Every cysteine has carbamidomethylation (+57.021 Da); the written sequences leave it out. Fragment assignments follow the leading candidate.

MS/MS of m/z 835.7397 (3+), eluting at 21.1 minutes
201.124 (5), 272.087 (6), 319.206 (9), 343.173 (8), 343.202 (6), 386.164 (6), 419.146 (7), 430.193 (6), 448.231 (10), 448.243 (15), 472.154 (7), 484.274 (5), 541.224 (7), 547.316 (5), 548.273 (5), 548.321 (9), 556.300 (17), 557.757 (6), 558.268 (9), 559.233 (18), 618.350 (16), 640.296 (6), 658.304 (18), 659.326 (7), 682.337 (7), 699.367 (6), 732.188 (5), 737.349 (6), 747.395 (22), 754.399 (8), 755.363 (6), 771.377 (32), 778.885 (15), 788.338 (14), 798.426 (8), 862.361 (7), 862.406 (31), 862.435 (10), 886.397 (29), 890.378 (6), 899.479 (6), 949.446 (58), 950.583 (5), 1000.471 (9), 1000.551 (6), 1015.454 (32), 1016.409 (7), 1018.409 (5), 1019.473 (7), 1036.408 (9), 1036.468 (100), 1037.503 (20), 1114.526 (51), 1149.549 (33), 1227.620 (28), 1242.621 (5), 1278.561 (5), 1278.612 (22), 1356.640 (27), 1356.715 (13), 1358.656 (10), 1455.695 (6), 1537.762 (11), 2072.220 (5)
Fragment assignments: 448.243: y4, 547.316: y5 +V, 618.350: y6 +A, 747.395: y7 +E, 862.406: y8 +D, 949.446: y9 +S, 1036.468: y10 +S, 1149.549: y11 +I, 1278.612: y12 +E, 430.193: b4, 559.233: b5 +E, 658.304: b6 +V, 771.377: b7 +L, 1015.454: b9 +DE, 1114.526: b10 +V, 1227.620: b11 +I, 1356.640: b12 +E, 201.124: y2-NH3, 1019.473: y10-NH3, 541.224: b5-H2O, 640.296: b6-H2O
Top hit: NLDSEVLDEVIEISSDEAVETAK, probability 99%
Modified residues: none
Elemental formula: C105H173N25O45
Matched intensity: 60%
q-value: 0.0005
Protein match: Cysteine synthase (Os01g0978100, B9EX17)
Stretches of unproven order: N1-S4, D8-E9, E20-K23

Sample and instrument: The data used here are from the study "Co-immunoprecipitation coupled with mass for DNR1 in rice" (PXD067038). Biological source: Oryza sativa. Sample conditions: strain: Zhonghua 11; genotype: pAct::DNR1-Flag transgenic; treatment: anti-Flag co-immunoprecipitation of DNR1-Flag; extract: anti-Flag immunoprecipitate, gel band. The digesting enzyme was trypsin. The fragmentation method was CID, and the measurements were made on autoflex.